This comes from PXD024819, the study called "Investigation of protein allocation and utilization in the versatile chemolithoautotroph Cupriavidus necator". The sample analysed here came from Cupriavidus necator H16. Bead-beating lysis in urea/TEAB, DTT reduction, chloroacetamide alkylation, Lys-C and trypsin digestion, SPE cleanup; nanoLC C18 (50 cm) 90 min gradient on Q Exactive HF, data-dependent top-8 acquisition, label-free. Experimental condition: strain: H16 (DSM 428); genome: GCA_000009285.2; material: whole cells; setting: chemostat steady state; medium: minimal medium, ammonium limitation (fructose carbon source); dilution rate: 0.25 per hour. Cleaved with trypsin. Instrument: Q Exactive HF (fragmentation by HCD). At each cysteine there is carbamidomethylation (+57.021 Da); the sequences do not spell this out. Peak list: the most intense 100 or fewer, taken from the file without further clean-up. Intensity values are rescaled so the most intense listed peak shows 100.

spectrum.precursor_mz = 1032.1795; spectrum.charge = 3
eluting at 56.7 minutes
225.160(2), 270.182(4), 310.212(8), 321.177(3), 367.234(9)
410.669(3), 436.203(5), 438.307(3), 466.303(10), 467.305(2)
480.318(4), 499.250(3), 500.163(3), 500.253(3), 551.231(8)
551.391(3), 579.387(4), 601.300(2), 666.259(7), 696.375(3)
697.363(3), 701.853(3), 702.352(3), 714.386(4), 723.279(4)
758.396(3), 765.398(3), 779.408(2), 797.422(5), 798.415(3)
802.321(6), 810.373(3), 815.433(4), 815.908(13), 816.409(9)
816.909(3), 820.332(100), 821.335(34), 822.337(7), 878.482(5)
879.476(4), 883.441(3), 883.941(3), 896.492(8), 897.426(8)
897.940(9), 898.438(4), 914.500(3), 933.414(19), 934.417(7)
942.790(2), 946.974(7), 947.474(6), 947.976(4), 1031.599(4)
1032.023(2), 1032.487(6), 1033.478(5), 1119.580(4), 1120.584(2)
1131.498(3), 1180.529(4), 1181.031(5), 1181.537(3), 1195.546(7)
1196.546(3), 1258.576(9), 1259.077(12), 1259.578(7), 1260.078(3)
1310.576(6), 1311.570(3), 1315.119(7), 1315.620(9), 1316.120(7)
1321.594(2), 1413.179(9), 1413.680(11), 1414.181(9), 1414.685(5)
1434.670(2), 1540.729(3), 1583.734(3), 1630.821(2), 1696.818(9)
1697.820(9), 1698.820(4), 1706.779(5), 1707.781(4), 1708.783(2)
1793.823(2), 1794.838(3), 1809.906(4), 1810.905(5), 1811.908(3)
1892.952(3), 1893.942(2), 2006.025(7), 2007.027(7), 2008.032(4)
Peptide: LGVPVIGVVDTNHSPEGIDYVIPGN(deam)DDSSK (confident, 99%)
Elemental formula: C135H212N34O49; Mass error: +0.8 ppm; Matched intensity: 62%; Bond coverage: 16 of 29; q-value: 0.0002; Protein's organism: Cupriavidus necator; Measured neutral mass: 3093.517 Da
Peaks accounted for: 270.182 b3, 310.212 int. PVI, 321.177 y3, 367.234 b4, 410.669 y8++, 436.203 y4, 438.307 a5, 466.303 b5, 467.305 b5 13C, 500.163 int. PGN(deam)DD, 551.231 y5, 551.391 a6, 579.387 b6, 666.259 y6, 723.279 y7, 802.321 y8-H2O, 820.332 y8, 821.335 y8 13C, 822.337 y8 13C2, 933.414 y9, 934.417 y9 13C, 1180.529 y22++, 1181.031 y22++ 13C, 1181.537 y22++ 13C2, 1195.546 y11, 1196.546 y11 13C, 1258.576 y24++, 1259.077 y24++ 13C, 1259.578 y24++ 13C2, 1260.078 y24++ 13C3, 1310.576 y12, 1311.570 y12 13C, 1315.119 y25++, 1315.620 y25++ 13C, 1316.120 y25++ 13C2, 1413.179 y27++, 1413.680 y27++ 13C, 1414.181 y27++ 13C2, 1414.685 y27++ 13C3, 1706.779 y16, 1707.781 y16 13C, 1708.783 y16 13C2, 1793.823 y17, 1794.838 y17 13C